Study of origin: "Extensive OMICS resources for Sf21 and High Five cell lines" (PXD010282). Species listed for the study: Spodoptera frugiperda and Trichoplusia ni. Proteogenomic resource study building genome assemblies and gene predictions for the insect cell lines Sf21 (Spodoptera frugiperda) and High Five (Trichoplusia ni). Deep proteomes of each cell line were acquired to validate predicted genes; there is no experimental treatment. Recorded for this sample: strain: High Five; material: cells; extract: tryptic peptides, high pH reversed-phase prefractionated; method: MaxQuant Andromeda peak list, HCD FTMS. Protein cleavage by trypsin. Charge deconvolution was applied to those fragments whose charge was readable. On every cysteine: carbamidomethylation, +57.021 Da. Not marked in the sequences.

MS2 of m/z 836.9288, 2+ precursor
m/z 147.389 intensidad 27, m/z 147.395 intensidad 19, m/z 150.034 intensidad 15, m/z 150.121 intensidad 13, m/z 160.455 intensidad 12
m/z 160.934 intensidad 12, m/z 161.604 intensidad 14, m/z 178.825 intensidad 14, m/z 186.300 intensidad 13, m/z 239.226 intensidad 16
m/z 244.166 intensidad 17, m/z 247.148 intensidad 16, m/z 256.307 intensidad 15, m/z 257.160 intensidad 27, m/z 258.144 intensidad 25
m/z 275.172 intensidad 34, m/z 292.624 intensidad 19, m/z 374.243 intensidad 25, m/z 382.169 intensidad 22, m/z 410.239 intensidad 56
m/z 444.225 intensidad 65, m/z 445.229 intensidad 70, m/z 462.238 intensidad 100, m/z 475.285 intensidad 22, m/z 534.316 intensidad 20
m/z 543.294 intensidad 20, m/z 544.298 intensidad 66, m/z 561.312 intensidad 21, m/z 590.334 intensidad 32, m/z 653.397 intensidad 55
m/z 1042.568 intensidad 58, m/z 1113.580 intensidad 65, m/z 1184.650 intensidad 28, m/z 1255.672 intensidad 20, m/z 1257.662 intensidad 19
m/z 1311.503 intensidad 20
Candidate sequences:
* ASASTAAASSSGAPLAQPK | 90%
Modified residues: none
Calculated monoisotopic mass: 1671.8428 Da
Precursor mass error: +0.2 ppm
Backbone bonds with an ion: 6 of 18
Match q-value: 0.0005
Protein: DNA damage-binding protein 1 (LOC113492460, A0A7E5VBV3)
Location: 757-775
Taxon: Trichoplusia ni
Order taken from the database: A1-T5, S9-A13, P14-Q17, P18-K19
Ion assignments: 244.166 is y2 | 410.239 is PLAQ internal | 653.397 is y6 | 1042.568 is y11 | 1113.580 is y12 | 1184.650 is y13 | 1255.672 is y14